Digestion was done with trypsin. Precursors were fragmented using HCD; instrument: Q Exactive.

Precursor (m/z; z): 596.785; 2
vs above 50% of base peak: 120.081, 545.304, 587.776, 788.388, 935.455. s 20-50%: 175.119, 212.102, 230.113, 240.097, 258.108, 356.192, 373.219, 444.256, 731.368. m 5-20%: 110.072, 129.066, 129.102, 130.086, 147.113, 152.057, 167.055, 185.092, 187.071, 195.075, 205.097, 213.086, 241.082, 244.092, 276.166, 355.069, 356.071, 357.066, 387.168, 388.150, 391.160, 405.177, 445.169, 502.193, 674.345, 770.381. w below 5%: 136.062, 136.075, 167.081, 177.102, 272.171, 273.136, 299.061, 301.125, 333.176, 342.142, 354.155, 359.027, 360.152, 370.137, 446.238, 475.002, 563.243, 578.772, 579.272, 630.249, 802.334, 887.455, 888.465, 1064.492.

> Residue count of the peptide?
Length: 11 residues.

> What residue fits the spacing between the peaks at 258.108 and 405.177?
Peak-to-peak difference 147.069; matches phenylalanine (F), residue mass 147.068.

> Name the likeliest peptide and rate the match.
QEFGGETAPTR
Assignment confidence: 99%

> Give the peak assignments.
y1+ (175.12), y2+ (276.17), y3+ (373.22), y4+ (444.26), y5+ (545.30), y6+ (674.35), y7+ (731.37), y8+ (788.39), y9+ (935.46), y10+ (1064.49), b2+ (258.11), b3+ (405.18), y3-NH3+ (356.19), y8-H2O+ (770.38), b2-H2O+ (240.10), b2-NH3+ (241.08), b3-H2O+ (387.17), b3-NH3+ (388.15), b4-NH3+ (445.17), b5-NH3+ (502.19), b6-H2O+ (630.25), b8-H2O+ (802.33), a2+ (230.11), parent-H2O++ (587.78), internal-FG-CO (177.10), internal-GE (187.07), internal-FG (205.10), internal-GGE (244.09), internal-EFGG (391.16), immonium F (120.08)

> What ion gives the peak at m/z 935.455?
That peak, m/z 935.455, is y9+: the last 9 residues (FGGETAPTR), charge 1+.

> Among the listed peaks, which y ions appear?
y1, y2, y3, y4, y5, y6, y7, y8, y9 and y10.

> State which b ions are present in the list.
b2 and b3.